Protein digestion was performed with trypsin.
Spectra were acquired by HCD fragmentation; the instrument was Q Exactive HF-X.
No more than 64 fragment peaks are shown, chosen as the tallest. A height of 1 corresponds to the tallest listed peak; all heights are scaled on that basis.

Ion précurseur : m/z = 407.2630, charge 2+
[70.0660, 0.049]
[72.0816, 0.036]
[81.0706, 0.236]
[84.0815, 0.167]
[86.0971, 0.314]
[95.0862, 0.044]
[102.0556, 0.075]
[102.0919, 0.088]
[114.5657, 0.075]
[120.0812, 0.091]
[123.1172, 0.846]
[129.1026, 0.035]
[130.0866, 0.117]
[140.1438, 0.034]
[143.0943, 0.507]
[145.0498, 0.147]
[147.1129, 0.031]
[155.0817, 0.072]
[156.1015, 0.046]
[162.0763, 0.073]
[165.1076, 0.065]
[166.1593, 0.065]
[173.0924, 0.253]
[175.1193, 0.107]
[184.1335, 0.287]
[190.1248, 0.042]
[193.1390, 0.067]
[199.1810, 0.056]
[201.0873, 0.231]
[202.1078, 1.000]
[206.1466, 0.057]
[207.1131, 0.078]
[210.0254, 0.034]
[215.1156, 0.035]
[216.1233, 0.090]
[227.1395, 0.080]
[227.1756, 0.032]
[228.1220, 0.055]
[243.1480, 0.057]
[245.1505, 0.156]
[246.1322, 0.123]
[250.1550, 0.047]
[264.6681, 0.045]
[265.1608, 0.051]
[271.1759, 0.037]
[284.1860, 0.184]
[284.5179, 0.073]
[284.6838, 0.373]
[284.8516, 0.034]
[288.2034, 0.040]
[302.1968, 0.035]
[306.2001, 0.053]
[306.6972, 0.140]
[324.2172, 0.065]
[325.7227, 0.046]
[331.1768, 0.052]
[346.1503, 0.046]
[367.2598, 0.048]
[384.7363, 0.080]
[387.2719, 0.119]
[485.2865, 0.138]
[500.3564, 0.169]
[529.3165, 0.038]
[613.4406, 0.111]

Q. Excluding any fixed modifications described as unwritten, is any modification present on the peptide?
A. No, none.

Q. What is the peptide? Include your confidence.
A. AEILVLR
Confidence: high
Lower-ranked matches: none

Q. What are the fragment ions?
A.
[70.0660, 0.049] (unknown)
[72.0816, 0.036] (imm. V)
[81.0706, 0.236] (unknown)
[84.0815, 0.167] (unknown)
[86.0971, 0.314] (imm. L/I)
[95.0862, 0.044] (unknown)
[102.0556, 0.075] (imm. E)
[102.0919, 0.088] (unknown)
[114.5657, 0.075] (unknown)
[120.0812, 0.091] (unknown)
[123.1172, 0.846] (unknown)
[129.1026, 0.035] (unknown)
[130.0866, 0.117] (unknown)
[140.1438, 0.034] (unknown)
[143.0943, 0.507] (unknown)
[145.0498, 0.147] (unknown)
[147.1129, 0.031] (unknown)
[155.0817, 0.072] (unknown)
[156.1015, 0.046] (unknown)
[162.0763, 0.073] (unknown)
[165.1076, 0.065] (unknown)
[166.1593, 0.065] (unknown)
[173.0924, 0.253] (a2)
[175.1193, 0.107] (y1)
[184.1335, 0.287] (unknown)
[190.1248, 0.042] (unknown)
[193.1390, 0.067] (unknown)
[199.1810, 0.056] (unknown)
[201.0873, 0.231] (b2)
[202.1078, 1.000] (unknown)
[206.1466, 0.057] (unknown)
[207.1131, 0.078] (unknown)
[210.0254, 0.034] (unknown)
[215.1156, 0.035] (unknown)
[216.1233, 0.090] (unknown)
[227.1395, 0.080] (unknown)
[227.1756, 0.032] (unknown)
[228.1220, 0.055] (unknown)
[243.1480, 0.057] (unknown)
[245.1505, 0.156] (unknown)
[246.1322, 0.123] (unknown)
[250.1550, 0.047] (unknown)
[264.6681, 0.045] (unknown)
[265.1608, 0.051] (unknown)
[271.1759, 0.037] (y2-NH3)
[284.1860, 0.184] (unknown)
[284.5179, 0.073] (unknown)
[284.6838, 0.373] (unknown)
[284.8516, 0.034] (unknown)
[288.2034, 0.040] (y2)
[302.1968, 0.035] (unknown)
[306.2001, 0.053] (unknown)
[306.6972, 0.140] (unknown)
[324.2172, 0.065] (unknown)
[325.7227, 0.046] (unknown)
[331.1768, 0.052] (unknown)
[346.1503, 0.046] (unknown)
[367.2598, 0.048] (unknown)
[384.7363, 0.080] (unknown)
[387.2719, 0.119] (y3)
[485.2865, 0.138] (unknown)
[500.3564, 0.169] (y4)
[529.3165, 0.038] (unknown)
[613.4406, 0.111] (y5)

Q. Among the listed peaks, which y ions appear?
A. y1, y2, y3, y4 and y5.

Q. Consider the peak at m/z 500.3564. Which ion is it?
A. The annotation at m/z 500.3564 is y4, which stands for the last 4 residues (LVLR), charge 1+.

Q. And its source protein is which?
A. Myosin D (Esi_0009_0126, D8LTS1), residues 976 to 982.